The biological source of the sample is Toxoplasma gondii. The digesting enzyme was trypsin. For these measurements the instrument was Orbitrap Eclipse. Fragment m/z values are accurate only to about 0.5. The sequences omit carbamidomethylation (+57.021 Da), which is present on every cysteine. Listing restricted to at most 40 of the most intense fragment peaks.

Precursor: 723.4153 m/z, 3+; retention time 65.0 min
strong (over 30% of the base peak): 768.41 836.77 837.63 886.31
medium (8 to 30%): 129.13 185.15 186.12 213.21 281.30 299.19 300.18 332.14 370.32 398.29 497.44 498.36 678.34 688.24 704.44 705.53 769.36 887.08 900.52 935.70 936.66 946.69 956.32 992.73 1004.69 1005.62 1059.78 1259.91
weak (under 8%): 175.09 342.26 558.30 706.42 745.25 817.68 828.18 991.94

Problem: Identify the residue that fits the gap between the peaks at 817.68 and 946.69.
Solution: For a gap of 129.01, the match is glutamate (E), with residue mass 129.04.

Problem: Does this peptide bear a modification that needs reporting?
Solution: No.

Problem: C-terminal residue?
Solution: Arginine (R).

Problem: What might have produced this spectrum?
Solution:
  GKLVVPSDISLLEEKQTVGR, 99%

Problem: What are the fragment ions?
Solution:
| m/z | ion |
|---|---|
| 175.09 | y1 |
| 186.12 | b2 |
| 299.19 | b3 |
| 370.32 | a4 |
| 398.29 | b4 |
| 497.44 | b5 |
| 558.30 | y15 3+ |
| 688.24 | y6 |
| 704.44 | y19 3+ |
| 768.41 | a8 |
| 817.68 | y7 |
| 836.77 | y15 2+ |
| 886.31 | y16 2+ |
| 935.70 | y17 2+ |
| 946.69 | y8 |
| 991.94 | y18 2+ |
| 1059.78 | y9 |
| 1259.91 | y11 |

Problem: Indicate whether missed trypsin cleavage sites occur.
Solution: Yes, 2; the enzyme did not cut after K2 and K15.

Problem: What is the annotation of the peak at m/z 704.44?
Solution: Ion: y19 3+. m/z: 704.44. Corresponds to the last 19 residues (KLVVPSDISLLEEKQTVGR), charge 3+.

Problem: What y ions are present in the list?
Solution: y1, y6, y7, y8, y9, y11, y15, y16, y17, y18 and y19.

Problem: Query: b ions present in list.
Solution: b2, b3, b4 and b5.